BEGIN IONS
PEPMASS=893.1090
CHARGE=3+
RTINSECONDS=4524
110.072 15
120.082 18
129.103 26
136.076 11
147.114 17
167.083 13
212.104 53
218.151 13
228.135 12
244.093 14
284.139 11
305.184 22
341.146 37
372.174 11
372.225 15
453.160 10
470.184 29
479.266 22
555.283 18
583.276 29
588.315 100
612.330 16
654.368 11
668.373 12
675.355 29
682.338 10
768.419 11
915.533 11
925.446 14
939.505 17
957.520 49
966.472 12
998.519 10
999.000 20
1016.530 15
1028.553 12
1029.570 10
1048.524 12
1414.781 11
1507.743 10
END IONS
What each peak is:
147.114 y1
218.151 y2
305.184 y3
588.315 y5
915.533 y8
212.104 b2
341.146 b3
470.184 b4
583.276 b5
682.338 b6
129.103 y1-H2O
453.160 b4-NH3
555.283 a5
244.093 int. NE
284.139 int. PW
110.072 H immonium
120.082 F immonium
Assignment: PNEELVFGQTFTDHM[Oxidation]LTIPWSAK
ID confidence: 90%
Lower-ranked matches: -
Calculated monoisotopic mass: 2676.2894 Da; Matched intensity: 55%; Source protein: Branched-chain-amino-acid aminotransferase, mitochondrial (BAT1, P38891); Protein's organism: Saccharomyces cerevisiae; Order not fixed by the main ion series: P1-N2, F7-M15, L16-I18, P19-W20

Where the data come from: Taxon: Saccharomyces cerevisiae. The protein sample was treated with trypsin for digestion. Fragmented by HCD.